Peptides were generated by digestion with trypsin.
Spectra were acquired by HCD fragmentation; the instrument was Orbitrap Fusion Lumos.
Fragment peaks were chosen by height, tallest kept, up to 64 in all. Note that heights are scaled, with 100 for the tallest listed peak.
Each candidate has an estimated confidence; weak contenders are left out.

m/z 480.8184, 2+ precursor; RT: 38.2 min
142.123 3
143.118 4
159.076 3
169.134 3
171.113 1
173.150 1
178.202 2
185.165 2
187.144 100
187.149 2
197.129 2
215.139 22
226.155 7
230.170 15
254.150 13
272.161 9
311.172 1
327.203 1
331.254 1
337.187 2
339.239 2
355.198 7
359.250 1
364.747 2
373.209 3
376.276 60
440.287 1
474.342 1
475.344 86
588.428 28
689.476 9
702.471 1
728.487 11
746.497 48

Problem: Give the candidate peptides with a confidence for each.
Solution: {"TLGTIVK(+229.16)": "98%"}

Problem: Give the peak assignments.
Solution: 143.118 internal-LG-CO, 159.076 internal-GT, 171.113 internal-LG, 187.144 a2, 197.129 b2-H2O, 215.139 b2, 230.170 tag ion, 254.150 b3-H2O, 272.161 b3, 355.198 b4-H2O, 359.250 y1-NH3, 364.747 y5-H2O++, 373.209 b4, 376.276 y1, 475.344 y2, 588.428 y3, 689.476 y4, 728.487 y5-H2O, 746.497 y5

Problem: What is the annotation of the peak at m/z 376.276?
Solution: m/z 376.276 is due to y1, that is, the last residue (K), charge 1+.